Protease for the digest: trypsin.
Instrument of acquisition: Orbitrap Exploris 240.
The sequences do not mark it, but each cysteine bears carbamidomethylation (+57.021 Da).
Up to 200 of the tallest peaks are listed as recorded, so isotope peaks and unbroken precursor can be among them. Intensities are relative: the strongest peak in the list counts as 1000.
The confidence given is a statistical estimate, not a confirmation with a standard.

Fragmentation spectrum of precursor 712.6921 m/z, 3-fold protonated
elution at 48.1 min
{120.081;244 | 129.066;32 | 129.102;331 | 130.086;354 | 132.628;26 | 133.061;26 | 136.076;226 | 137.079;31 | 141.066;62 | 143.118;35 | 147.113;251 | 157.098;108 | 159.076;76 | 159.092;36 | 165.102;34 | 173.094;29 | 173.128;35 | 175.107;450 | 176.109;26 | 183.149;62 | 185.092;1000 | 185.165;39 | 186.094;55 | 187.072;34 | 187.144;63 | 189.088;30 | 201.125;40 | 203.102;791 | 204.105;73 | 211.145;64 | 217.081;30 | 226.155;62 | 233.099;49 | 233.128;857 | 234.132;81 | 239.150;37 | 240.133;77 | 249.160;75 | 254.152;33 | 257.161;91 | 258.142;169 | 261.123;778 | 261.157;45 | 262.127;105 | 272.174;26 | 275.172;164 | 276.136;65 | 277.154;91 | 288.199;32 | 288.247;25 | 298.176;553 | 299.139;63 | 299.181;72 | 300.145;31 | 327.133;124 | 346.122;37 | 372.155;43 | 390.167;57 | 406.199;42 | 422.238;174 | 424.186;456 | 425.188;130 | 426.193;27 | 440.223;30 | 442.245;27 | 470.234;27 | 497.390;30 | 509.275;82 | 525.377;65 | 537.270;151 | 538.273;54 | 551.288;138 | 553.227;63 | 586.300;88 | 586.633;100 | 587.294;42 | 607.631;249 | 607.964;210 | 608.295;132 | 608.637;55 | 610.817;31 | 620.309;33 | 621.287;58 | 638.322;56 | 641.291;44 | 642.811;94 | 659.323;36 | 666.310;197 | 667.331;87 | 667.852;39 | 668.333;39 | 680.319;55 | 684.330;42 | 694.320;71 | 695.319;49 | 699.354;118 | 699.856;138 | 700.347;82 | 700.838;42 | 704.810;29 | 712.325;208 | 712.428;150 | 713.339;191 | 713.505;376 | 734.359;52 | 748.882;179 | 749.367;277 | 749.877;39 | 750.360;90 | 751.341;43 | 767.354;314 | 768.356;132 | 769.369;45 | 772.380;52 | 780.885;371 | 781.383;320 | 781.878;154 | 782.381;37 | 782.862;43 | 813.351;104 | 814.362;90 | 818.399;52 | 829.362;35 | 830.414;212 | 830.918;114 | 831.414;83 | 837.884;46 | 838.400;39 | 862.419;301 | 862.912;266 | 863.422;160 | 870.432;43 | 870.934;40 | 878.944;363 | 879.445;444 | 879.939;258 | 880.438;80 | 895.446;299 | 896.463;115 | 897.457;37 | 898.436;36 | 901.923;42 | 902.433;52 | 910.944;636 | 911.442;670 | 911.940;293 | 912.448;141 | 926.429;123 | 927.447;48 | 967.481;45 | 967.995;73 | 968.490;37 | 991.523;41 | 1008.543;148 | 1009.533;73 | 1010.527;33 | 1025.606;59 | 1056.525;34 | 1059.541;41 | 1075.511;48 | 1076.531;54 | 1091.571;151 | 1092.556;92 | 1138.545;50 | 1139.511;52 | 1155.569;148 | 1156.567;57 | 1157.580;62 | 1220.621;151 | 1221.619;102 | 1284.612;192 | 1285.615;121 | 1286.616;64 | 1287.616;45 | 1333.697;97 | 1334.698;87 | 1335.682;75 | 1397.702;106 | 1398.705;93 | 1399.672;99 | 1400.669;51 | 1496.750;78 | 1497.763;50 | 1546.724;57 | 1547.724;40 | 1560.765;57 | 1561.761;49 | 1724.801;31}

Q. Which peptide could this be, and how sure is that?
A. TTIPYYLEM(ox)IKSEEFQK
Certainty: high

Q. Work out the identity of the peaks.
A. F immonium at 120.081; y(1)-18 at 129.102; y(1)-17 at 130.086; Y immonium at 136.076; Y immonium isotope at 137.079; y(1) at 147.113; a(2) at 175.107; a(2) isotope at 176.109; int. IP-28 at 183.149; b(2)-18 at 185.092; b(2)-18 isotope at 186.094; int. SE-28 at 189.088; b(2) at 203.102; b(2) isotope at 204.105; int. IP at 211.145; int. SE at 217.081; int. PY-28 at 233.128; int. PY-28 isotope at 234.132; int. YL-28 at 249.160; y(2)-18 at 257.161; y(2)-17 at 258.142; int. PY at 261.123; int. PY isotope at 262.127; y(2) at 275.172; int. FQ at 276.136; int. YL at 277.154; b(3)-18 at 298.176; int. YY-28 at 299.139; b(3)-18 isotope at 299.181; int. YY at 327.133; int. SEE at 346.122; int. LEM(ox) at 390.167; int. YLE at 406.199; y(3) at 422.238; int. PYY at 424.186; int. PYY isotope at 425.188; int. PYY 2nd isotope at 426.193; int. IPYY at 537.270; int. IPYY isotope at 538.273; y(4) at 551.288; y(14)^3+ at 607.631; y(14)^3+ isotope at 607.964; y(14)^3+ 2nd isotope at 608.295; y(10)^2+ at 642.811; int. PYYLE at 666.310; y(5) at 680.319; y(11)^2+ at 699.354; y(11)^2+ isotope at 699.856; y(12)-64^2+ at 748.882; y(6) at 767.354; y(6) isotope at 768.356; y(12)-17^2+ at 772.380; y(12)^2+ at 780.885; y(12)^2+ isotope at 781.383; int. PYYLEM(ox) at 813.351; int. PYYLEM(ox) isotope at 814.362; y(13)-64^2+ at 830.414; y(13)-64^2+ isotope at 830.918; y(13)-64^2+ 2nd isotope at 831.414; y(13)^2+ at 862.419; y(14)-64^2+ at 878.944; y(14)-64^2+ isotope at 879.445; y(14)-64^2+ 2nd isotope at 879.939; y(14)-64^2+ 3rd isotope at 880.438; y(7) at 895.446; y(14)-18^2+ at 901.923; y(14)-17^2+ at 902.433; y(14)^2+ at 910.944; y(14)^2+ isotope at 911.442; y(14)^2+ 2nd isotope at 911.940; y(14)^2+ 3rd isotope at 912.448; y(15)^2+ at 967.481; y(8)-17 at 991.523; y(8) at 1008.543; y(9)-64 at 1091.571; y(9)-17 at 1138.545; y(9) at 1155.569; y(9) isotope at 1156.567; y(9) 2nd isotope at 1157.580; y(10)-64 at 1220.621; y(10)-64 isotope at 1221.619; y(10) at 1284.612; y(10) isotope at 1285.615; y(10) 2nd isotope at 1286.616; y(10) 3rd isotope at 1287.616; y(11)-64 at 1333.697; y(11)-64 isotope at 1334.698; y(11) at 1397.702; y(11) isotope at 1398.705; y(12) at 1560.765; y(12) isotope at 1561.761